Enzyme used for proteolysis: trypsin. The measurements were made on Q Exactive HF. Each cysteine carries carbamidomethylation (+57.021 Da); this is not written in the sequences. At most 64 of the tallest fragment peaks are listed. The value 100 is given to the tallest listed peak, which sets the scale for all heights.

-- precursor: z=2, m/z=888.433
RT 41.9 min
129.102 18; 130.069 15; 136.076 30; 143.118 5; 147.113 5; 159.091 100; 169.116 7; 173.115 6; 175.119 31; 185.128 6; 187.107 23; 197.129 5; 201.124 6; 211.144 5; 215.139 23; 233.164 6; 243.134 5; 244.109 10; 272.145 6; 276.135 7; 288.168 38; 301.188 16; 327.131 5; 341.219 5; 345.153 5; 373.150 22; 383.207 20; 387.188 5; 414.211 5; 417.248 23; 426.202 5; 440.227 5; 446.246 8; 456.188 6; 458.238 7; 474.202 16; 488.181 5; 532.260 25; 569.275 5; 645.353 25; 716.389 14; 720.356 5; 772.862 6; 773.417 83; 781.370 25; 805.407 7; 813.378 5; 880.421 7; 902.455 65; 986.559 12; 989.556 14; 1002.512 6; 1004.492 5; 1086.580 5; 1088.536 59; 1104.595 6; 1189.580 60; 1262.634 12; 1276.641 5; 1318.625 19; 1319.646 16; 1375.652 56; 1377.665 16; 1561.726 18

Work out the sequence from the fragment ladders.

The precursor at m/z 888.433, charge 2+, has a neutral mass of 1774.851 Da.

The y series is read from the C-terminus and starts from water plus a proton (19.018):
y1 175.119: +156.101 = R
y3 417.248: +242.129 = maybe E + L/I, or K + N; order not shown
y5 645.353: +228.105 = maybe D + L/I, or E + V, or M + P, or N + N; order not shown
y6 716.389: +71.036 = A
y7 773.417: +57.028 = G
y8 902.455: +129.038 = E
y9 1088.536: +186.081 = W
y10 1189.580: +101.044 = T
y11 1318.625: +129.045 = E
y12 1375.652: +57.027 = G
y13 1561.726: +186.074 = W
Remaining mass between the last y ion and MH+: 214.13 = maybe L/I + T; order not shown

b series, read from the N-terminus, beginning at a proton (1.007):
b2 215.139: +214.132 = maybe L/I + T; order not shown
b4 458.238: +243.099 = maybe D + Q, or E + N, or G + W; order not shown

Together the steps give <214.132>WGETWEGA<228.105><242.129>R, with each open stretch written as its mass.

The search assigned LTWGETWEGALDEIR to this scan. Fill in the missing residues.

Gap 214.132 -> LT (214.132)
Gap 228.105 -> LD (228.111)
Gap 242.129 -> EI (242.127)
Its calculated mass is 1774.853 Da, and the precursor gives 1774.851.

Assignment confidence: high
What each peak is: 159.091 = imm. W, 773.417 = y7, 902.455 = y8, 1189.580 = y10, 1088.536 = y9, 1375.652 = y12, 175.119 = y1, 645.353 = y5, 781.370 = y13^2, 417.248 = y3, 215.139 = b2, 373.150 = internal WGE, 383.207 = b3-18, 1318.625 = y11, 1561.726 = y13, 716.389 = y6, 244.109 = internal WG, 458.238 = b4, 772.862 = y13-17^2, 185.128 = internal AL, 345.153 = internal TWG, 197.129 = b2-18, 440.227 = b4-18, 243.134 = internal EI, 569.275 = b5-18